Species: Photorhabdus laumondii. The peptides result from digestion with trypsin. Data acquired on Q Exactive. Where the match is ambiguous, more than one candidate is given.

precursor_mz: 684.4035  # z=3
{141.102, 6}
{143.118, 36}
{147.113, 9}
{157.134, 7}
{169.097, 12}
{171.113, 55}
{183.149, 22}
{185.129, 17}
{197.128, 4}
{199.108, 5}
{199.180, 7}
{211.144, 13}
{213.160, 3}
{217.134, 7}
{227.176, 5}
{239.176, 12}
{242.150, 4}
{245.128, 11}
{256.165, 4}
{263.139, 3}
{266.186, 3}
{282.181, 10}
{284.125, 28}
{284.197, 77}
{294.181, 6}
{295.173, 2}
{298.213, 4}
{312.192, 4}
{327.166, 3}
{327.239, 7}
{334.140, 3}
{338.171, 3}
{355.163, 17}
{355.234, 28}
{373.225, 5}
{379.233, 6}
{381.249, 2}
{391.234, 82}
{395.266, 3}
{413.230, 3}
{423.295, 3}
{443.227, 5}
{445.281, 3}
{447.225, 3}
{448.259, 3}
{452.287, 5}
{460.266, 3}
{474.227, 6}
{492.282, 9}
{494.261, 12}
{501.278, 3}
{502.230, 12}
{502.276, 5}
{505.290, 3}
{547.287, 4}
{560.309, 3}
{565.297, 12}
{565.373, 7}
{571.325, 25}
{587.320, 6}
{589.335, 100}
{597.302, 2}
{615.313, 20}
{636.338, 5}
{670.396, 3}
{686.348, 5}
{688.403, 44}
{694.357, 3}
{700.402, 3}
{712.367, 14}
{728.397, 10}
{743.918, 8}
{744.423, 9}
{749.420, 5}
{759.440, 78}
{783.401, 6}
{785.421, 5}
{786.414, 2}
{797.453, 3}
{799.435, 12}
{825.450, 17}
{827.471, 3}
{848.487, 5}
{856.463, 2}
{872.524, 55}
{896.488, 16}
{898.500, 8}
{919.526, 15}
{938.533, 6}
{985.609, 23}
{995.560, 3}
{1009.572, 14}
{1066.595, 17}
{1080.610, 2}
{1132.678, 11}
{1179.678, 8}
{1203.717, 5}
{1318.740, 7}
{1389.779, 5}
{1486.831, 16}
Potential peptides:
#1 AVIAPLPADAFLIAVPTPFK, firm
Molecular formula: C101H159N21O24
Precursor mass error: +1.0 ppm
Explained intensity: 82%
Organism: Photorhabdus laumondii
Precursor neutral mass: 2050.189 Da
Assigned peaks:
int. AP-CO	141.102
a2	143.118
y1	147.113
int. IA-CO	157.134
int. AP	169.097
b2	171.113
int. PL-CO	183.149
int. IA	185.129
int. VP	197.128
int. PT	199.108
int. LI-CO	199.180
int. PL	211.144
int. VI	213.160
int. PF-CO	217.134
int. LI	227.176
int. PF	245.128
b3-H2O	266.186
int. IAP	282.181
int. PAD	284.125
b3	284.197
y2	294.181
y5²⁺	295.173
int. LIA	298.213
a4	327.239
int. DAF	334.140
int. PADA	355.163
b4	355.234
y3-H2O	373.225
int. APLP	379.233
int. VIAP	381.249
y3	391.234
int. IAPL	395.266
int. PTPF	443.227
int. AFLI	445.281
int. DAFL	447.225
b5	452.287
y4	492.282
int. PLPAD	494.261
int. PADAF	502.230
int. PLPADA	565.297
b6	565.373
y5-H2O	571.325
y5	589.335
int. PADAFL	615.313
y6-H2O	670.396
y6	688.403
y14²⁺	743.918
y14²⁺ isotope	744.423
y7	759.440
b9	848.487
y8	872.524
b10	919.526
y9	985.609
b11	1066.595
y10	1132.678
b12	1179.678
y11	1203.717
y12	1318.740
y13	1389.779
y14	1486.831